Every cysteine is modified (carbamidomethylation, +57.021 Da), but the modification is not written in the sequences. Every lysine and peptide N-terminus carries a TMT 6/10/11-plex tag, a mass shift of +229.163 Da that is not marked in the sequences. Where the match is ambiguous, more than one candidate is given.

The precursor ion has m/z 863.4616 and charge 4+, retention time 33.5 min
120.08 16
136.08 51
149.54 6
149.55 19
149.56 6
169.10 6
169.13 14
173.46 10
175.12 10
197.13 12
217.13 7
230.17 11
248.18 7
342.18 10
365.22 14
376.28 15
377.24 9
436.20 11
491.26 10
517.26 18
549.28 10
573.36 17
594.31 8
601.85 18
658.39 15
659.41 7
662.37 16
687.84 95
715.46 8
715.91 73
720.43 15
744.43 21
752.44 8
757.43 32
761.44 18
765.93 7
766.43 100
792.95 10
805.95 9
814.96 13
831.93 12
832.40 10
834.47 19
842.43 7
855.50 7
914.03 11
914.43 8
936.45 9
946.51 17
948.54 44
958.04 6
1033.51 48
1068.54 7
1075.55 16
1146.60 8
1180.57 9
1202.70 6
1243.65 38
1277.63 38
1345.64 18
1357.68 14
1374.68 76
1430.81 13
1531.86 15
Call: KFFTGYLDTPVVSYPPFPGNEANYLR (0.90)
PTMs: only the fixed ones | Formula: C159[13C]8H242N34[15N]2O43 | Monoisotopic mass: 3449.8066 Da | Share of listed intensity explained: 63% | From protein: Radial spoke head protein 6 homolog A (RSPH6A, Q9H0K4) | Location: 457-482 | Measured neutral mass: 3449.817 Da | Order taken from the database: K1-Y6, S13-Y14, G19-L25
Fragment ions:
175.12  y1
936.45  y8
1033.51  y9
517.26  y9^2
1180.57  y10
1277.63  y11
1374.68  y12
687.84  y12^2
1202.70  b6
601.85  b6^2
658.39  b7^2
1430.81  b8
715.91  b8^2
1531.86  b9
766.43  b9^2
814.96  b10^2
914.03  b12^2
757.43  b9-H2O^2
805.95  b10-H2O^2
948.54  b13-H2O^2
169.13  int PV-CO
197.13  int PV
342.18  int PPF
120.08  immonium F
136.08  immonium Y
230.17  cleaved tag

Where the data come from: Organism(s): Homo sapiens. Recorded for this sample: material: sperm from semen; clinical group: normal. The protease here was trypsin. The instrument in this experiment was Orbitrap Fusion; ions were fragmented by HCD.